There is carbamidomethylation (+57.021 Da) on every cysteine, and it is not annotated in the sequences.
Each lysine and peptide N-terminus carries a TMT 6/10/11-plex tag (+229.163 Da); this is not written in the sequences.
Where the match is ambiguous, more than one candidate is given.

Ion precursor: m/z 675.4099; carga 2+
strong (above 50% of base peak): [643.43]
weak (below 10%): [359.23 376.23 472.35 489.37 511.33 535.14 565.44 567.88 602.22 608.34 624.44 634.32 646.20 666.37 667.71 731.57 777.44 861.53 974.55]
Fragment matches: 376.23 y1; 489.37 y2; 602.22 b3-NH3; 666.37 precursor-H2O^2
Assignment: ELM(+15.99)ELLK
ID confidence: high
Runners-up: none found
Modified residues: oxidation on M3; Elemental formula: C55[13C]8H110N10[15N]2O17S; Matched intensity: 8%; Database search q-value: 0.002; Organism: Homo sapiens; Observed mass: 1348.805 Da; Residues whose order the peaks leave open: E1-L5

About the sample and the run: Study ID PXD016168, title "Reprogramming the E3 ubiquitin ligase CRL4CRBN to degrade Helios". The sample under study is from Homo sapiens. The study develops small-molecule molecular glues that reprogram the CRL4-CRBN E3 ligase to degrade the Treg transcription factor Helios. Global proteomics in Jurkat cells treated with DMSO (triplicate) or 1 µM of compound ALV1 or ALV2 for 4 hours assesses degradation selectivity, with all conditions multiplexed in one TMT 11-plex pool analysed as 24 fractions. Enzyme used for proteolysis: trypsin. The measurements used Orbitrap Fusion Lumos as the mass spectrometer and CID for fragmentation. Fragment m/z values are accurate only to about 0.5.